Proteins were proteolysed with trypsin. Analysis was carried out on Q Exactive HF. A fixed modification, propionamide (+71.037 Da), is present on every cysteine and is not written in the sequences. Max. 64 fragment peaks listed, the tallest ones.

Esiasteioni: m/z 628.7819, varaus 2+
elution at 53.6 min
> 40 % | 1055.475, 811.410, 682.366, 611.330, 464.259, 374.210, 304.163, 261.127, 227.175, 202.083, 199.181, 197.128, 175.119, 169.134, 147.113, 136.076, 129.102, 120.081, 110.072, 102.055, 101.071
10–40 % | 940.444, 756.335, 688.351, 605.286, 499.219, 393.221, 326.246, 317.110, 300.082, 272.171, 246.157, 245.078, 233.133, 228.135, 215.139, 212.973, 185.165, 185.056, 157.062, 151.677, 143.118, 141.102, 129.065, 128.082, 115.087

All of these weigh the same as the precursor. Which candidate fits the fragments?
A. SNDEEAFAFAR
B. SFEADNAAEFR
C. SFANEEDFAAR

Best fit: A

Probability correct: 99%
Peak labels: 175.119 is y1; 246.157 is y2; 393.221 is y3; 464.259 is y4; 611.330 is y5; 682.366 is y6; 811.410 is y7; 940.444 is y8; 1055.475 is y9; 202.083 is b2; 317.110 is b3; 185.056 is b2-NH3; 300.082 is b3-NH3; 102.055 is imm(E); 120.081 is imm(F)